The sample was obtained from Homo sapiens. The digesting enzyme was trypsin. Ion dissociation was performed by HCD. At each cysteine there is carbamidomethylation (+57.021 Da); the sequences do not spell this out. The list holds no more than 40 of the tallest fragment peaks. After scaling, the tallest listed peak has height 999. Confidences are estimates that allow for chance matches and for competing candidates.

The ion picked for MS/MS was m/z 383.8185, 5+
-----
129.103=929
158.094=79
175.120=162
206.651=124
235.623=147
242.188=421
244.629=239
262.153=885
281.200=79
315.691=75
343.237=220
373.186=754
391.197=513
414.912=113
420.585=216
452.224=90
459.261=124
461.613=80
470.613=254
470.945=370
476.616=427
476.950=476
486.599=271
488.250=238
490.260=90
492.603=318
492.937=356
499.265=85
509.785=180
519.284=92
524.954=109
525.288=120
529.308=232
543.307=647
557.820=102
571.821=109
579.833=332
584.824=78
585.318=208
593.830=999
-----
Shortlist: {"LKTPPRPQGQRPAPESR": "99%"}
Elemental formula: C82H139N29O24
Calculated monoisotopic mass: 1914.0548 Da
Mass error: +0.7 ppm
Share of listed intensity explained: 52%
Source protein: E3 ubiquitin-protein ligase RNF5 (RNF5, Q99942)
Position in protein: 92-108
Species: Homo sapiens
Order taken from the database: L1-K2, P5-Q8, G9-R11, P12-A13
Assigned peaks: y1-NH3+ at 158.094; y1+ at 175.120; y4-H2O++ at 235.623; b2+ at 242.188; y4++ at 244.629; y2+ at 262.153; b3+ at 343.237; y3-H2O+ at 373.186; y3+ at 391.197; b11+++ at 420.585; b13+++ at 476.616; b13+++ isotope at 476.950; y4+ at 488.250; y9-H2O++ at 490.260; y13+++ at 492.603; y13+++ isotope at 492.937; y9++ at 499.265; y14+++ at 524.954; y14+++ isotope at 525.288